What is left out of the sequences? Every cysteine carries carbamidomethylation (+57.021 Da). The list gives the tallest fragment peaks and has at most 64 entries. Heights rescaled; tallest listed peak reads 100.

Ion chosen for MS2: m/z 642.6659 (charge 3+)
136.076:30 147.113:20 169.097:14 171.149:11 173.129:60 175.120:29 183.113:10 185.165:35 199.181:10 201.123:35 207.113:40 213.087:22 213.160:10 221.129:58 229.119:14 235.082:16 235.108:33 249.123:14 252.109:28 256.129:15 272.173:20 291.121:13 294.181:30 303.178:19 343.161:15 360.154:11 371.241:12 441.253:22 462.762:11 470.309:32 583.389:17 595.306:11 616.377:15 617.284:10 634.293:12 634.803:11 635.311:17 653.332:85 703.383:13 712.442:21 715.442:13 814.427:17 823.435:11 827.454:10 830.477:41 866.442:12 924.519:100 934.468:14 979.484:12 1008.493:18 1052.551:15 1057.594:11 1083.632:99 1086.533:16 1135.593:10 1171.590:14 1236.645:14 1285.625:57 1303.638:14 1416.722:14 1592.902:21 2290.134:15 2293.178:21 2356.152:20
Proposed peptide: SFVTPASPSQPDEIVVPR (0.90)
Mods: none | Elemental formula: C86H136N22O28 | Monoisotopic mass: 1924.9894 Da | Bond coverage: 10 of 17 | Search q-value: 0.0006 | Protein's organism: Sordaria macrospora | Stretches of unproven order: S1-F2, V3-S7, P8-Q10
Annotation:
175.120,y1
272.173,y2
371.241,y3
470.309,y4
583.389,y5
712.442,y6
827.454,y7
924.519,y8
462.762,y8++
1236.645,y11
235.108,b2
653.332,y12-H2O++
207.113,a2
256.129,int. PAS
343.161,int. ASPS

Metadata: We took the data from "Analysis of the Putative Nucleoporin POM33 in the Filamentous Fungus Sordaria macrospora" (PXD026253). Species: Sordaria macrospora. Mycelium grown 3 d in liquid BMM; anti-TagRFP-T immunoprecipitation on Protein G Dynabeads; SDS-PAGE, lanes cut into 4 pieces, tryptic in-gel digestion, C18 StageTips; nanoLC C18 94 min gradient, Q Exactive HF, top10 HCD DDA; MaxQuant LFQ. Sample details: material: mycelium; medium: biomalt maize medium (BMM), liquid; time: 3 days growth; extract: anti-TagRFP-T pulldown, in-gel tryptic digest. The enzyme used for digestion was trypsin. Analysis was carried out on Q Exactive HF. Fragments with a clear isotope pattern were recalculated as singly charged ions.